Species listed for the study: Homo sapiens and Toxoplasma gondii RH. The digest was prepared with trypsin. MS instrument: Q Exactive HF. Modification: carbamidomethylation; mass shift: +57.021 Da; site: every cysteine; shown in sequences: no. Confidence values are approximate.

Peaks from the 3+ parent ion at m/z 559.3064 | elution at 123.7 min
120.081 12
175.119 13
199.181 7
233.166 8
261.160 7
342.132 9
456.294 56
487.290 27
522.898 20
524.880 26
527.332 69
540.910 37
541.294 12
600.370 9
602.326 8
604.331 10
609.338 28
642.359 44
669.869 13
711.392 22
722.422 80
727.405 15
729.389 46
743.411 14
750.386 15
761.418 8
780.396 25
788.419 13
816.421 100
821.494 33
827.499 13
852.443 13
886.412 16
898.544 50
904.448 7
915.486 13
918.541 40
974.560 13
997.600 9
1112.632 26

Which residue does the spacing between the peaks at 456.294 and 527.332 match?
Here the gap is 71.038, a match for alanine (A) with its residue mass of 71.037.

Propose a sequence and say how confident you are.
FLIQSTAVSSDAPLAR
Confidence: high

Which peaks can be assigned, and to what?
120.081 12 Imm-F
175.119 13 y1
199.181 7 none
233.166 8 a2
261.160 7 b2
342.132 9 none
456.294 56 y4
487.290 27 none
522.898 20 none
524.880 26 none
527.332 69 y5
540.910 37 none
541.294 12 none
600.370 9 none
602.326 8 none
604.331 10 none
609.338 28 none
642.359 44 y6
669.869 13 none
711.392 22 none
722.422 80 none
727.405 15 none
729.389 46 y7
743.411 14 b7-18
750.386 15 none
761.418 8 b7
780.396 25 none
788.419 13 none
816.421 100 y8
821.494 33 none
827.499 13 none
852.443 13 none
886.412 16 none
898.544 50 none
904.448 7 none
915.486 13 y9
918.541 40 none
974.560 13 none
997.600 9 none
1112.632 26 none

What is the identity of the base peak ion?
m/z 816.421 represents y8, namely the last 8 residues (SSDAPLAR), charge 1+.

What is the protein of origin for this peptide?
MSP (Major sperm protein) domain-containing protein (BN1205_009585, A0A125YLH0, Toxoplasma gondii), residues 86 to 101.

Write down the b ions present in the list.
b2 and b7.